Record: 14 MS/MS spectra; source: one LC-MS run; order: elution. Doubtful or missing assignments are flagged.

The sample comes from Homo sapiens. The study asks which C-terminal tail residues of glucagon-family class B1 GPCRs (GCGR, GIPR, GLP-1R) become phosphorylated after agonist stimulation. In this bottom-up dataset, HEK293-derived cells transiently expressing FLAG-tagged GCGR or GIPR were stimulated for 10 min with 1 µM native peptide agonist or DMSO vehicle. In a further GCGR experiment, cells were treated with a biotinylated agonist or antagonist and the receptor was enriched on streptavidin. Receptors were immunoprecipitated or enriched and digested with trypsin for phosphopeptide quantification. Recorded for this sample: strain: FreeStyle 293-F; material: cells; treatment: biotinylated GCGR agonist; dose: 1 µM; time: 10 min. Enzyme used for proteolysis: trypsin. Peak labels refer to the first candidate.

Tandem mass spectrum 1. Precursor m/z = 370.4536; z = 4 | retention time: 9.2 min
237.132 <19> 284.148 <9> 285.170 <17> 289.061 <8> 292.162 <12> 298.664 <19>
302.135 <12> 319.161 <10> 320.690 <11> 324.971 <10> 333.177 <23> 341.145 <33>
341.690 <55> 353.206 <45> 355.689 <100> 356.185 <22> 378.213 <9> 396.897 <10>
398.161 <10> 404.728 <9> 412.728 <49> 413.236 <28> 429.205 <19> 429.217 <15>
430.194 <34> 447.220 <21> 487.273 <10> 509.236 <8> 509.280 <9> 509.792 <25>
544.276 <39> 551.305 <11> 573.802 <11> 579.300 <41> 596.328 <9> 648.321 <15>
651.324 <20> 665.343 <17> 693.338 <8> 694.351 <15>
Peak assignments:
- y3+, 319.161
- y4+, 447.220
- y5+, 544.276
- b4+, 596.328
- b4++, 298.664
- b5++, 355.689
- y3-NH3+, 302.135
- y4-H2O+, 429.205
- y4-NH3+, 430.194
- b2-NH3+, 353.206
- b4-NH3+, 579.300
- b5-NH3+, 693.338
- internal PEN, 341.145
Best candidate: (+57.02)-RRPENPKPQDGK
Match confidence: 0.40

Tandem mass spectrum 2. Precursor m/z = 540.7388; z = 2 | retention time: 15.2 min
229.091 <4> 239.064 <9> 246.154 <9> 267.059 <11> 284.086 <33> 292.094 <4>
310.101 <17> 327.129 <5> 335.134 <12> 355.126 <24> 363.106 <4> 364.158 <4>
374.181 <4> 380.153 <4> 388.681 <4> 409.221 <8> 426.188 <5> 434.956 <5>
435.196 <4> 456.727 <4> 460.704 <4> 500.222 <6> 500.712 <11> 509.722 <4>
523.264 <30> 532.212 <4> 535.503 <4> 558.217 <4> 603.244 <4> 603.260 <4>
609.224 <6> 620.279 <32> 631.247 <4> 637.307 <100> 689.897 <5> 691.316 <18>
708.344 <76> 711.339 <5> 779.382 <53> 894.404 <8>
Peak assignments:
- y2+, 246.154
- y3+, 409.221
- y4+, 523.264
- y5+, 637.307
- y6+, 708.344
- y7+, 779.382
- y8+, 894.404
- b5+, 558.217
- y5-NH3+, 620.279
- y6-NH3+, 691.316
- b2-H2O+, 284.086
- b3-H2O+, 355.126
Best candidate: (+57.02)-EDAANNYAR
Match confidence: 0.65
Lower-ranked matches: E(+57.02)DAANNYAR - 0.20
Localization is not certain.

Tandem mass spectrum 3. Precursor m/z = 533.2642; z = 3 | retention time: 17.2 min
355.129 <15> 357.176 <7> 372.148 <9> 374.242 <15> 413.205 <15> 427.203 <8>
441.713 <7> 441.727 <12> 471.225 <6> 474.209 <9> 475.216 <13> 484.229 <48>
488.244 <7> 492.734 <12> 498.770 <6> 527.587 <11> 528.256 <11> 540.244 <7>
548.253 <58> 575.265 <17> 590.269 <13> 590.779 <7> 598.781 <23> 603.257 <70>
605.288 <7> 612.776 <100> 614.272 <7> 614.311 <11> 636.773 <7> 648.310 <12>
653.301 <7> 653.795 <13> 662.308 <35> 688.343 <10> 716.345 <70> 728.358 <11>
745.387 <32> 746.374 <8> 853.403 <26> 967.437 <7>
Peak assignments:
- y3+, 374.242
- y6+, 745.387
- y7++, 441.727
- b3+, 474.209
- b4+, 603.257
- b5+, 716.345
- b6+, 853.403
- b6++, 427.203
- b7+, 967.437
- b7++, 484.229
- b8++, 548.253
- b9++, 612.776
- b10++, 662.308
- y5-NH3+, 614.311
- y6-NH3+, 728.358
- b7-H2O++, 475.216
- b10-H2O++, 653.301
- b10-NH3++, 653.795
- a4+, 575.265
- a5+, 688.343
- p-NH3+++, 527.587
- internal QEV, 357.176
Best candidate: (+57.02)-RMEELHNQEVQK
Match confidence: 0.60
Lower-ranked matches: RM(+57.02)EELHNQEVQK - 0.10; RME(+57.02)ELHNQEVQK - 0.05
Localization is not certain.

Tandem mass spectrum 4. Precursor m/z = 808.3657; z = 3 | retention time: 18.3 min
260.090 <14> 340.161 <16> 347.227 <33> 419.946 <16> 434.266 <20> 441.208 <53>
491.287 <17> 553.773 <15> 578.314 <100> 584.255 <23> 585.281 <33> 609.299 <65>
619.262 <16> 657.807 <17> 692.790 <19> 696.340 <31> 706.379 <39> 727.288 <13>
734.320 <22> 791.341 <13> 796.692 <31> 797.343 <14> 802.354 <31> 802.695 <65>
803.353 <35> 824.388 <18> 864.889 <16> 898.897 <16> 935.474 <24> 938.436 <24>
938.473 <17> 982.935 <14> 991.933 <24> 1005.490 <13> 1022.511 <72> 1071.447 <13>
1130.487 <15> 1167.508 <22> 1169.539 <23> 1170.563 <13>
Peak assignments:
- y3+, 347.227
- y4+, 434.266
- y5+, 491.287
- y6+, 578.314
- y7+, 706.379
- y9+, 935.474
- y10+, 1022.511
- y11+, 1169.539
- y11++, 585.281
- y21++, 991.933
- b3+, 340.161
- b4+, 441.208
- b6+, 609.299
- b7+, 696.340
- b9+, 824.388
- b10+, 938.436
- b13+, 1167.508
- y10-NH3+, 1005.490
- y15-H2O++, 734.320
- y16-H2O++, 791.341
- y19-H2O++, 898.897
- y21-H2O++, 982.935
- p-H2O+++, 802.354
- p-NH3+++, 802.695
- internal DGS, 260.090
Best candidate: (+57.02)-APNTPASGANGDGSM(+15.99)SQTQSGSTVK
Match confidence: 0.75

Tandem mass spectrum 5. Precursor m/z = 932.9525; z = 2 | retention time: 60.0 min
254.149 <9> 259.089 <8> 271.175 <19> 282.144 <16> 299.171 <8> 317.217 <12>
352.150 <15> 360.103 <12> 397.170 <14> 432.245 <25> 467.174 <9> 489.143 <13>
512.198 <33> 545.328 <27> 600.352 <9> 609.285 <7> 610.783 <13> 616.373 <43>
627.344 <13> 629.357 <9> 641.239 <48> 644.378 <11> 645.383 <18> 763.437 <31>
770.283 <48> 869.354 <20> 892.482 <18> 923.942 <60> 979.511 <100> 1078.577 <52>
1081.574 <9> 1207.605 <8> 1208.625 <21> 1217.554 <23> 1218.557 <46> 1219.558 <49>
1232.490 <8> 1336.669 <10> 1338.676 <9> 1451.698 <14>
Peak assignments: -
Best candidate: unidentified

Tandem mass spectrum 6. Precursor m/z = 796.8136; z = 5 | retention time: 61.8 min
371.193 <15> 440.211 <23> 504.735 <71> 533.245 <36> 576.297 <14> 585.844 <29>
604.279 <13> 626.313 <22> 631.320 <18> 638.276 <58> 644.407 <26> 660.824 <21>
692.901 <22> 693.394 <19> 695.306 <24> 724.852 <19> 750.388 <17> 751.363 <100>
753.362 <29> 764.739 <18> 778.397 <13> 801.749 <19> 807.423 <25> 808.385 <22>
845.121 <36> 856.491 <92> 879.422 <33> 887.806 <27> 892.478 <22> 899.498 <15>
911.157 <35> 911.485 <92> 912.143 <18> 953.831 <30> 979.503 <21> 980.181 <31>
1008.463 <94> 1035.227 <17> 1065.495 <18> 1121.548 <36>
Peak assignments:
- y6+, 644.407
- y8+, 856.491
- y11++, 585.844
- y13++, 692.901
- y24+++, 911.157
- y25+++, 953.831
- b5+, 638.276
- b6+, 751.363
- b7+, 879.422
- b7++, 440.211
- b8+, 1008.463
- b8++, 504.735
- b9+, 1121.548
- b11++, 660.824
- b12++, 724.852
- internal EIQ, 371.193
- y24+++ iso1, 911.485
Best candidate: LHEEEIQELQAQIQEQH(+57.02)VQIDVDVSKPDLTAALR
Match confidence: 0.25
Lower-ranked matches: LHEEEIQELQAQIQEQHVQID(+57.02)VDVSKPDLTAALR - 0.05
Localization is not certain.

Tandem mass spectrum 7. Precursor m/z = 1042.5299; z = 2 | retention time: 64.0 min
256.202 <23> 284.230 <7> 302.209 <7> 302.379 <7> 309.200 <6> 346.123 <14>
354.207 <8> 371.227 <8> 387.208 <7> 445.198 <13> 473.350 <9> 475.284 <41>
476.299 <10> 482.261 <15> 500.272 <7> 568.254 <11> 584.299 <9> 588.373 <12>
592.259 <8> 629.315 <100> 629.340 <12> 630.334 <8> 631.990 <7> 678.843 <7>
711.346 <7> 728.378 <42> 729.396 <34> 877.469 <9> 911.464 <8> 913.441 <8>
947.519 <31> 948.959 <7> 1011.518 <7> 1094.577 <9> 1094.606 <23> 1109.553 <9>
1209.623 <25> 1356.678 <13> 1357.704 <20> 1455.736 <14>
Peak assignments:
- y4+, 475.284
- y5+, 588.373
- y9+, 947.519
- y10+, 1094.577
- y11+, 1209.623
- y12+, 1356.678
- y12++, 678.843
- y13+, 1455.736
- b3+, 371.227
- b4+, 500.272
- b5+, 629.315
- b6+, 728.378
- y17-NH3++, 948.959
- b4-H2O+, 482.261
- a2+, 256.202
- internal SEE, 346.123
Best candidate: (+57.02)-LLSEEVFDFSSGQITQVK
Match confidence: 0.75

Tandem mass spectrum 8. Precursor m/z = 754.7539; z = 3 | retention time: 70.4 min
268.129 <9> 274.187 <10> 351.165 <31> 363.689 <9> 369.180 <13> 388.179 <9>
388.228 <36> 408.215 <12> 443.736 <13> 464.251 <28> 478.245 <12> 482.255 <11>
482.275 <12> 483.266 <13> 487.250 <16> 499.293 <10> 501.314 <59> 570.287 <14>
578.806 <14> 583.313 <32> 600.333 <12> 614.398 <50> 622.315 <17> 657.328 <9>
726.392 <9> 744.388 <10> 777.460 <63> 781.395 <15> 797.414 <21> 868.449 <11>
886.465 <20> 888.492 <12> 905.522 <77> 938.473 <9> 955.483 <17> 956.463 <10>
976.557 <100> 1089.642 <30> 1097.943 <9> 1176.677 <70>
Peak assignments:
- y2+, 274.187
- y3+, 388.228
- y4+, 501.314
- y5+, 614.398
- y6+, 777.460
- y7+, 905.522
- y8+, 976.557
- y9+, 1089.642
- y10+, 1176.677
- b4+, 499.293
- b5+, 600.333
- b7+, 744.388
- b9+, 886.465
- y7-NH3+, 888.492
- b2-NH3+, 268.129
- b3-NH3+, 369.180
- b4-NH3+, 482.255
- b5-NH3+, 583.313
- b8-H2O+, 797.414
- b9-H2O+, 868.449
- b10-H2O+, 955.483
- b10-NH3+, 956.463
Best candidate: (+57.02)-QVTITGSAASISLAQYLINVR
Match confidence: 0.50

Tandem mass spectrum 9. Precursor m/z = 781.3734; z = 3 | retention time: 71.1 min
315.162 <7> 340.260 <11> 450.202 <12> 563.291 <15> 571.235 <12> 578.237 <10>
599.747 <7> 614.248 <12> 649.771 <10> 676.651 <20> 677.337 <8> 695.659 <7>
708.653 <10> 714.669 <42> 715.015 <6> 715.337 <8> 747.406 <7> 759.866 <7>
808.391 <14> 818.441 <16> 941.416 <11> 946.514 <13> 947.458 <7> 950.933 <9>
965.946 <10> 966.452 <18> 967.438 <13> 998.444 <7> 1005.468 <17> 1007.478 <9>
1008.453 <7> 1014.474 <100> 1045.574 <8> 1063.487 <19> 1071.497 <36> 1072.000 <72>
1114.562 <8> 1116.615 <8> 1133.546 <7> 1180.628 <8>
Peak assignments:
- y4+, 450.202
- y5+, 563.291
- y7+, 747.406
- y8+, 818.441
- y9+, 946.514
- y10+, 1045.574
- y11+, 1116.615
- y19++, 965.946
- y20++, 1014.474
- y20+++, 676.651
- y21++, 1071.497
- y21+++, 714.669
- b3+, 315.162
- y20-H2O++, 1005.468
- y19++ iso1, 966.452
- y21++ iso1, 1072.000
Best candidate: SINPDEAVAYGAAVQAAILMGDK plus a calcium ion in place of two protons (+37.947 Da), site not determined
Match confidence: 0.40

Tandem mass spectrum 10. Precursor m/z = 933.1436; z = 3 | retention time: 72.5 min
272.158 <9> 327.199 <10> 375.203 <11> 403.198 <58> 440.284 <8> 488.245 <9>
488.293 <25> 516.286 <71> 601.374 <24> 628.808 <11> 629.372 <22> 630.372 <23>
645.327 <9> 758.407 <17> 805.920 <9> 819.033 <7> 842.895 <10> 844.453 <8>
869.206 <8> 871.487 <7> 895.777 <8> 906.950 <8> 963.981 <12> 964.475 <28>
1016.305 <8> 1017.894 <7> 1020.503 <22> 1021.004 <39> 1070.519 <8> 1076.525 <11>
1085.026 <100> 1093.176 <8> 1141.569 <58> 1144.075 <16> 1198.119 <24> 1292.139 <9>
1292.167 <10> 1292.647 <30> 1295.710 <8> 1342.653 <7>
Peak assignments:
- y13++, 805.920
- y16++, 963.981
- y17++, 1020.503
- y18++, 1085.026
- y19++, 1141.569
- y20++, 1198.119
- y22++, 1292.139
- y23++, 1342.653
- b3+, 272.158
- b4+, 403.198
- b5+, 516.286
- b6+, 629.372
- b7+, 758.407
- b8+, 871.487
- y18-NH3++, 1076.525
- a4+, 375.203
- a5+, 488.293
- a6+, 601.374
- y16++ iso1, 964.475
- y17++ iso1, 1021.004
Best candidate: ITGMLLEIDNSELLHM(+57.02)LESPESLR
Match confidence: 0.20
Lower-ranked matches: ITGMLLEIDNSELLH(+57.02)MLESPESLR - 0.10
Localization is not certain.

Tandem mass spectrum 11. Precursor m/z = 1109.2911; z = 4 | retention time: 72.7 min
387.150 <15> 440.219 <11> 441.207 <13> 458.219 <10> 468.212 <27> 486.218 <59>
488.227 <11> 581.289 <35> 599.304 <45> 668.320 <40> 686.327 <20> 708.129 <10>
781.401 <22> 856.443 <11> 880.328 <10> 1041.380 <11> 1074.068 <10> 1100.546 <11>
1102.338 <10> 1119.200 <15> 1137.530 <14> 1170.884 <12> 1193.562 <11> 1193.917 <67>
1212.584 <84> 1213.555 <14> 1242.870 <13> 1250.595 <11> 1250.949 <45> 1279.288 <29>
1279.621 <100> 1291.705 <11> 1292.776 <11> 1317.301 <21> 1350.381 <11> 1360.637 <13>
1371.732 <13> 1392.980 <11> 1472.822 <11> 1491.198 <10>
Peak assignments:
- y12+++, 440.219
- y32+++, 1193.562
- y33+++, 1212.584
- y35+++, 1279.288
- b3+, 387.150
- b4+, 486.218
- b5+, 599.304
- b6+, 686.327
- b8+, 856.443
- b4-H2O+, 468.212
- b5-H2O+, 581.289
- b6-H2O+, 668.320
- b7-H2O+, 781.401
- y35+++ iso1, 1279.621
Best candidate: EEQVISLGPQVAEGENVFGVC(+57.02)H(+57.02)IFASFNDTFVHVTDLSGK
Match confidence: 0.15
Lower-ranked matches: EEQVISLGPQVAEGENVFGVC(+57.02)HIFASFNDTFVH(+57.02)VTDLSGK - 0.15
Localization is not certain.

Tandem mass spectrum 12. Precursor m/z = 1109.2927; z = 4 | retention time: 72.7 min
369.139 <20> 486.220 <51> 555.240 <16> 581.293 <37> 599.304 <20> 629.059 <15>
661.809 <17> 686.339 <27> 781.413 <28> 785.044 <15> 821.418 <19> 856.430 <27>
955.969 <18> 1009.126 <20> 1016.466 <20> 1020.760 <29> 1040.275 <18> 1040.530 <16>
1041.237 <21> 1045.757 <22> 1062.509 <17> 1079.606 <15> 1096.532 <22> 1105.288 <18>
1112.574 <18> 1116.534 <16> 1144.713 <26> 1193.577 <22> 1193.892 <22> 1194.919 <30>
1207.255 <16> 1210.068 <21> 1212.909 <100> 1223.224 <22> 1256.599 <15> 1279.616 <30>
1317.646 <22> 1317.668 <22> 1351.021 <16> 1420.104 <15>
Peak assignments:
- y19++, 1096.532
- y32+++, 1193.577
- b4+, 486.220
- b5+, 599.304
- b6+, 686.339
- b8+, 856.430
- b3-H2O+, 369.139
- b5-H2O+, 581.293
- b7-H2O+, 781.413
Best candidate: EEQVISLGPQVAEGENVFGVC(+57.02)HIFASFNDTFVH(+57.02)VTDLSGK
Match confidence: 0.15
Lower-ranked matches: EEQVISLGPQVAEGENVFGVC(+57.02)H(+57.02)IFASFNDTFVHVTDLSGK - 0.10
Localization is not certain.

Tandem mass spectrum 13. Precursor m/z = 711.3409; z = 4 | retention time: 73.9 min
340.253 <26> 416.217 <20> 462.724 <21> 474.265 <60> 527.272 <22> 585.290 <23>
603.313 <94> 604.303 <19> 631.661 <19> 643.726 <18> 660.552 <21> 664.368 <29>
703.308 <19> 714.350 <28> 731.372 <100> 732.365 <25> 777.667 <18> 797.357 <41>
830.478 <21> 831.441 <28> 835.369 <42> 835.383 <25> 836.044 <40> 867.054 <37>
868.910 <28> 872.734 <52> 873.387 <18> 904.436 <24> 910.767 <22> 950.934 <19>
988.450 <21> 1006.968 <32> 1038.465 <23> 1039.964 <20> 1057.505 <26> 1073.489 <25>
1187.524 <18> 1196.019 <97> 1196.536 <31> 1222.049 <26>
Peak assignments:
- y4+, 474.265
- y5+, 603.313
- y6+, 731.372
- y19++, 1073.489
- y6-NH3+, 714.350
Best candidate: ILLLDEATSALDAENEYLVQEALDR, carrying a calcium ion in place of two protons (+37.947 Da) at an undetermined site
Match confidence: 0.40

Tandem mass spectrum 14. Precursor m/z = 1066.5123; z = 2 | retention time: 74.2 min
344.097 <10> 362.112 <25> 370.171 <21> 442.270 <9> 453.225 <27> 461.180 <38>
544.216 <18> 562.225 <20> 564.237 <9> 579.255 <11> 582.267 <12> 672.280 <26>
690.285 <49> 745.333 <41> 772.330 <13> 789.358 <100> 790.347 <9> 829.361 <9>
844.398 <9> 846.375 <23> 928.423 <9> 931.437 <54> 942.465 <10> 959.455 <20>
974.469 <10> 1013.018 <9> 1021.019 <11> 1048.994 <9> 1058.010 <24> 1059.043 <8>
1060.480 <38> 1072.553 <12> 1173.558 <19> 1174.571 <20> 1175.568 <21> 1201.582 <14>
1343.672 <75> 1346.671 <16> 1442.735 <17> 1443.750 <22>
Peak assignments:
- y3+, 453.225
- y4+, 582.267
- y5+, 745.333
- y6+, 844.398
- y7+, 931.437
- y8+, 1060.480
- y9+, 1173.558
- y11+, 1343.672
- y12+, 1442.735
- b3+, 362.112
- b4+, 461.180
- b5+, 562.225
- b6+, 690.285
- b7+, 789.358
- b8+, 846.375
- b9+, 959.455
- b10+, 1072.553
- b11+, 1201.582
- b3-H2O+, 344.097
- b5-H2O+, 544.216
- b6-H2O+, 672.280
- b7-NH3+, 772.330
- b8-NH3+, 829.361
- p-NH3++, 1058.010
- y9+ iso1, 1174.571
- y9+ iso2, 1175.568
- y12+ iso1, 1443.750
Best candidate: (+57.02)-GSC(+57.02)VTQVGLLESVYEMFR
Match confidence: 0.75